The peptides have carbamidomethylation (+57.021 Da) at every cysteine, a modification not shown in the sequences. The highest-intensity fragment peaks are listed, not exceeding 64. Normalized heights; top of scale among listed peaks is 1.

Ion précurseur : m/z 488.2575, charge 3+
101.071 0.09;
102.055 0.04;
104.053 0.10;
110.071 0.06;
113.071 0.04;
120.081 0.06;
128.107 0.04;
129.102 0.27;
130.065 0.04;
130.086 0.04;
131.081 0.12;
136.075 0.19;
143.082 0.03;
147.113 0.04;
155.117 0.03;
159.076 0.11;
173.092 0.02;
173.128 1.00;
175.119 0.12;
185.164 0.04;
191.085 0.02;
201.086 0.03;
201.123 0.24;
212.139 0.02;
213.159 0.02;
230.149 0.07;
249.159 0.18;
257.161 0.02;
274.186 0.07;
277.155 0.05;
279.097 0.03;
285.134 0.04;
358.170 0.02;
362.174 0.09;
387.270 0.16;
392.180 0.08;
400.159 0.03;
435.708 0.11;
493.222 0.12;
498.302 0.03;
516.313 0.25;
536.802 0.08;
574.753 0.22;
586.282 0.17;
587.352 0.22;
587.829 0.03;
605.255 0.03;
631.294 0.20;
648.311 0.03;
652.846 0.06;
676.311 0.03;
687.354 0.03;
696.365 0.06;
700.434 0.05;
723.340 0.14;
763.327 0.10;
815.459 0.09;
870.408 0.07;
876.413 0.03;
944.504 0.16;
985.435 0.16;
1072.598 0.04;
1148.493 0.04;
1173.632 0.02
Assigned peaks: y1 +R 175.12 | y2 +V 274.19 | y3 +L 387.27 | y4 +E 516.31 | y5 +A 587.35 | y6 +L 700.43 | y7 +D 815.46 | y8 +E 944.50 | y9 +K 1072.60 | y9++ 536.80 | y11++ +MT 652.85 | y12++ +S 696.37 | b2 +AS 159.08 | b7 763.33 | b8 +L 876.41 | y2-NH3 257.16 | y4-H2O 498.30 | y12-H2O++ 687.35 | b11-H2O++ 586.28 | a2 131.08 | Imm-E 102.06 | Imm-M 104.05
Shortlist:
  ASMTKEDLAELVR, more likely than not, 65%
  ASMTKEDIAELVR, less likely, 30%
Neutral mass: 1461.751 Da

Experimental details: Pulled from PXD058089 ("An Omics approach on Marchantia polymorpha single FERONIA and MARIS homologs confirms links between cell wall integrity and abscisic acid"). The sample material stems from Marchantia polymorpha. The sample: run type: fraction series; material: thallus with rhizoids; pooled conditions: Tak-1, Tak-2, Mpfer-1, Mpmri-1; extract: strong cation exchange fractionation; fraction: SCX fraction 8. Proteolysis was carried out with trypsin. Recorded with HCD fragmentation (instrument: Q Exactive Plus).